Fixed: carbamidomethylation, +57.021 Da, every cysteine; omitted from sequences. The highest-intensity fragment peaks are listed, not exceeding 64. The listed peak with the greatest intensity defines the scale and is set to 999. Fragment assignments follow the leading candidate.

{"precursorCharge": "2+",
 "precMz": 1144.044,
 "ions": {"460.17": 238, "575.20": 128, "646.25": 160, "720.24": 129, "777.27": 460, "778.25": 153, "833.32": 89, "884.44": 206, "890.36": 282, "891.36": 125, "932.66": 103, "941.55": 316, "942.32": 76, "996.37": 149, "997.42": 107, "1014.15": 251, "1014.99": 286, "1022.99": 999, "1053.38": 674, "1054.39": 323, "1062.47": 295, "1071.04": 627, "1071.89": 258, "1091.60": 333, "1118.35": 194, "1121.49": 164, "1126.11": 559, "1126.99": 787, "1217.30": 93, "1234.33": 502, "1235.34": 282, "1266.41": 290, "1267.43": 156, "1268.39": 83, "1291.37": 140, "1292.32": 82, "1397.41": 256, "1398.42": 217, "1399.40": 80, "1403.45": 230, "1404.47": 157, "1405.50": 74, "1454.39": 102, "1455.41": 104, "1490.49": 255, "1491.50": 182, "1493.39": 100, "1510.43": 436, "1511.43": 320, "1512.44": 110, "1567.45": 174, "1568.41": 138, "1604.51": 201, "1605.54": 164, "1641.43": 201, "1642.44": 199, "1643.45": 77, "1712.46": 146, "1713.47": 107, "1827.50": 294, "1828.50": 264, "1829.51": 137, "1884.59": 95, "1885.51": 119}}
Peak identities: none made
Hits: unidentified
Precursor neutral mass: 2286.073 Da

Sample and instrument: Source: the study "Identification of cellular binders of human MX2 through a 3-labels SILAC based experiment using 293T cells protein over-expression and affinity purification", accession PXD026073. This one is from Homo sapiens. Sample details: strain: 293T; material: cell lysate; extract: streptavidin affinity purification. The proteins underwent trypsin digestion. Data were collected on LTQ Orbitrap Velos. Fragments were measured at unit resolution, so match them within 0.5 m/z.